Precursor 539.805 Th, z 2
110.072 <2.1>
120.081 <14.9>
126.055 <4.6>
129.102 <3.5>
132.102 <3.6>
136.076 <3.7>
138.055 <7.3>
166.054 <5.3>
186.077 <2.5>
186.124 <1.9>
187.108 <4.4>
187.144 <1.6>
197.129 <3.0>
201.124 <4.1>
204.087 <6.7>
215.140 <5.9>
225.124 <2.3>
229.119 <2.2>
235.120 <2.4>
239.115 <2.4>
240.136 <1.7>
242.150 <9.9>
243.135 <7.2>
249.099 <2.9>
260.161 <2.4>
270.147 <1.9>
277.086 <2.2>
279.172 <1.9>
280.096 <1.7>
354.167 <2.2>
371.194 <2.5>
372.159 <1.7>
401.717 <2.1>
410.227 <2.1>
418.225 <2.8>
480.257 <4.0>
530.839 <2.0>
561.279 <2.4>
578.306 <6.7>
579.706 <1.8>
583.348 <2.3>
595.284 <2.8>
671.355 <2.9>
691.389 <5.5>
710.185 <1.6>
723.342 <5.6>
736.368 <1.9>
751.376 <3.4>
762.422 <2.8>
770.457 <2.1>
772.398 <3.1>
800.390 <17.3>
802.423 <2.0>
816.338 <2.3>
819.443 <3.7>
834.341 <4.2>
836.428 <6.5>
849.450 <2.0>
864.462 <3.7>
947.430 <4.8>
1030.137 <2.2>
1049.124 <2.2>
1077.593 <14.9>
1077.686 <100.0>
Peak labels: 110.07 -> immonium H | 132.10 -> y1 | 242.15 -> y2-H2O | 243.14 -> y2-NH3 | 249.10 -> b2-NH3 | 260.16 -> y2 | 371.19 -> y3-NH3 | 401.72 -> b7-NH3(2+) | 410.23 -> b7(2+) | 561.28 -> b5-NH3 | 578.31 -> b5 | 691.39 -> b6 | 802.42 -> b7-NH3 | 819.44 -> b7
Rank 1: QHLAQLQQL
P(correct): 90%
PTMs: none
Formula: C47H79N15O14
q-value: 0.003
Protein match: YLP motif-containing protein 1 (YLPM1, P49750)
Residues: 56-64
Neutral mass: 1077.595 Da
Residues the ladder does not order: Q1-Q5

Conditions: Derived from Homo sapiens. Sample conditions: material: primary tumor tissue (colon); clinical group: colorectal adenocarcinoma; extract: HLA class I peptides (W6/32 immunoprecipitation). There was no protease digestion in this experiment. The instrument in this experiment was Orbitrap Ascend.